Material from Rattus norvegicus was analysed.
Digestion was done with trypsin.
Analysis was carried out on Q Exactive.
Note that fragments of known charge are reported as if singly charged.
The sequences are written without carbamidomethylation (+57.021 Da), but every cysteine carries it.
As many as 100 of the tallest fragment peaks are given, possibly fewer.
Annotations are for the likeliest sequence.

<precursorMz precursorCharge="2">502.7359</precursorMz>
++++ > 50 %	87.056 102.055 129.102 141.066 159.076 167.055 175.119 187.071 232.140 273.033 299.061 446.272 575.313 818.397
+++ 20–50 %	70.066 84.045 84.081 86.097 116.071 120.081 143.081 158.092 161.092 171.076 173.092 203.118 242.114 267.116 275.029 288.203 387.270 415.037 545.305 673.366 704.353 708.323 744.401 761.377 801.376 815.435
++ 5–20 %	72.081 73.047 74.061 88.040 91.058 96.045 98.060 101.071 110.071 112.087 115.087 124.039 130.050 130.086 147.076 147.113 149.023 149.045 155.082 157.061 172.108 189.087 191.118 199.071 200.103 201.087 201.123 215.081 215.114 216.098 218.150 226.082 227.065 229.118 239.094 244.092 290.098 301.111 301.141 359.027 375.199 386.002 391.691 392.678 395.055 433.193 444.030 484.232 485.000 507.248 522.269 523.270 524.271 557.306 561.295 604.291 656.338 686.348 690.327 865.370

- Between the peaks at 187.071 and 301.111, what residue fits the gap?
  Delta = 114.040; match: asparagine (N) (residue mass 114.043).

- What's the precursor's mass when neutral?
  Result 1003.457 Da; calc: (m/z − 1.00728) × 2.

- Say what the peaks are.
  74.061 imm. T, 84.045 imm. E-H2O, 86.097 imm. L/I, 87.056 imm. N, 102.055 imm. E, 112.087 imm. R-NH3, 158.092 y1-NH3, 159.076 a2, 175.119 y1, 187.071 b2, 215.114 y2-NH3, 232.140 y2, 301.111 b3, 446.272 y4, 557.306 y5-H2O, 575.313 y5, 686.348 y6-H2O, 704.353 y6, 801.376 y7-NH3, 818.397 y7

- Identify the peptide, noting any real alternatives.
  #1 GENEETLGR | 99%

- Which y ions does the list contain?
  y1, y2, y4, y5, y6 and y7.